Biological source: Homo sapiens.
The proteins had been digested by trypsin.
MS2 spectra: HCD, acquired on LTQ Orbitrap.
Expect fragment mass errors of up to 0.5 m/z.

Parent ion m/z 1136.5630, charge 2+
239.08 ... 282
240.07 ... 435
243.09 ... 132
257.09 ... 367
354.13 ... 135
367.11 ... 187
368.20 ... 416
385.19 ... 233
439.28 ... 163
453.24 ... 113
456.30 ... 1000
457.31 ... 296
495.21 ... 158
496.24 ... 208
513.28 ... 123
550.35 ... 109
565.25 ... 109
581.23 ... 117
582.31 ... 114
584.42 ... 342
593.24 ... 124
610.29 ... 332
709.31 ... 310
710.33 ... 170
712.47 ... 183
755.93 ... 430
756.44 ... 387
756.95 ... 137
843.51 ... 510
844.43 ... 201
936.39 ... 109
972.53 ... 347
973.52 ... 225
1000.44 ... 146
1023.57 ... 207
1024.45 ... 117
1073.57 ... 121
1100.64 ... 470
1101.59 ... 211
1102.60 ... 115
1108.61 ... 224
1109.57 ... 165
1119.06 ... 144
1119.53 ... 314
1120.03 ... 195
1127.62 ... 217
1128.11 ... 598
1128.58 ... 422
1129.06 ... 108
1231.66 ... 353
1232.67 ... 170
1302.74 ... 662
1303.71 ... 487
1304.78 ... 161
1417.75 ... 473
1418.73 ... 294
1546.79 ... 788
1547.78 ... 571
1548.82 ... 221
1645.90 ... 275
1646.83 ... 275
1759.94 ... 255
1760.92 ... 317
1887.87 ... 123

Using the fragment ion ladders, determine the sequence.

In neutral form, the 2+ precursor at m/z 1136.5630 has a mass of 2271.111 Da.

We read the y series from the C-terminus, starting from water plus a proton (19.018):
y? 456.30: +437.28 = an unassigned stretch
y? 584.42: +128.12 = K/Q
y? 712.47: +128.05 = K/Q
y? 843.51: +131.04 = M
y? 972.53: +129.02 = E
y? 1100.64: +128.11 = K/Q
y? 1231.66: +131.02 = M
y? 1302.74: +71.08 = A
y? 1417.75: +115.01 = D
y? 1546.79: +129.04 = E
y? 1645.90: +99.11 = V
y? 1759.94: +114.04 = N
y? 1887.87: +127.93 = K/Q
Beyond the last y ion, up to the whole peptide (MH+): 384.25 = an unassigned stretch

In the b series, reading runs from the N-terminus and begins at a proton (1.007):
b2 257.09: +256.08 = maybe K/Q + K/Q
b3 385.19: +128.10 = K/Q
b4 513.28: +128.09 = K/Q

The steps fix [256.08 Da](K/Q)(K/Q)NVEDAM(K/Q)EM(K/Q)(K/Q)[437.28 Da], where a mass stands for residues that they leave open.

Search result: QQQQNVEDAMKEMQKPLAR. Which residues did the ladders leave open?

Gap 256.08 -> QQ (256.117)
Gap 437.28 -> PLAR (437.275)
Its calculated mass is 2271.110 Da, and the precursor gives 2271.111.

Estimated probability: 99%
Assigned peaks: 456.30 is y4 | 1546.79 is y13 | 1302.74 is y11 | 1547.78 is y13 13C | 843.51 is y7 | 1303.71 is y11 13C | 1417.75 is y12 | 1100.64 is y9 | 240.07 is b2-17 | 368.20 is b3-17 | 257.09 is b2 | 1231.66 is y10 | 972.53 is y8 | 584.42 is y5 | 610.29 is b5-17 | 1760.92 is y15 13C | 709.31 is b6-17 or y12(2+) | 457.31 is y4 13C | 1418.73 is y12 13C | 239.08 is b2-18 | 1645.90 is y14 | 1646.83 is y14 13C | 1759.94 is y15 | 385.19 is b3 | 973.52 is y8 13C | 1127.62 is precursor-18(2+) | 1101.59 is y9 13C | 496.24 is b4-17 | 844.43 is y7 13C | 367.11 is b3-18 | 712.47 is y6 | 1232.67 is y10 13C | 439.28 is y4-17 | 495.21 is b4-18 | 513.28 is b4 | 1887.87 is y16